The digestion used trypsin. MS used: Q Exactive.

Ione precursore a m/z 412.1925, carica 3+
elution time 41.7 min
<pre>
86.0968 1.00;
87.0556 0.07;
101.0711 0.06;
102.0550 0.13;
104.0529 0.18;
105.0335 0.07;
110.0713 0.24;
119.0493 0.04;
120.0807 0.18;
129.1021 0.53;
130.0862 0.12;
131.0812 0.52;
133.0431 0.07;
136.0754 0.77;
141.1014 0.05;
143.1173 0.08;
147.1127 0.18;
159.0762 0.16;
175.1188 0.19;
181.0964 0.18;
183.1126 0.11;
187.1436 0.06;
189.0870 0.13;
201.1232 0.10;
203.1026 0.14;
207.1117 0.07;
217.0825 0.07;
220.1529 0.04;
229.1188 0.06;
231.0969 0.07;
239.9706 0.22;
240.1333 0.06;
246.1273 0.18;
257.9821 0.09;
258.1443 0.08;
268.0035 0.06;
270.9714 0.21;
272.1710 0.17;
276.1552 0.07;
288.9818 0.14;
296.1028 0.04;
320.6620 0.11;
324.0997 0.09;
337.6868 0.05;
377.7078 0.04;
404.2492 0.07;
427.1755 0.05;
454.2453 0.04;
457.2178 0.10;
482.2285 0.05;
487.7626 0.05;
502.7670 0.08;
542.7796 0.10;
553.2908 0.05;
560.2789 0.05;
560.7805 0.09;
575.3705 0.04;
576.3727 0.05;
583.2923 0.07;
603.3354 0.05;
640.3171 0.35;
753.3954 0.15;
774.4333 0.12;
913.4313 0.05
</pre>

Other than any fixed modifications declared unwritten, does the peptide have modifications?
Yes, specifically carbamidomethylation on C4.

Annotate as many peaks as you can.
y1 +R at 175.1188, y2 +P at 272.1710, y5 +SSH at 583.2923, y6 +G at 640.3171, y6^2+ at 320.6620, y7 +L at 753.3954, y8 +C(+57.02) at 913.4313, y8^2+ at 457.2178, b2 +SA at 159.0762, a2 at 131.0812, int LGS-H2O at 240.1333, int LGS at 258.1443, int YC(+57.02) at 324.0997, immonium L/I at 86.0968, immonium H at 110.0713, immonium C(cam) at 133.0431, immonium Y at 136.0754

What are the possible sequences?
SAYC(+57.02)LGSSHPR
Chance of being right: 99%
Close rivals: none close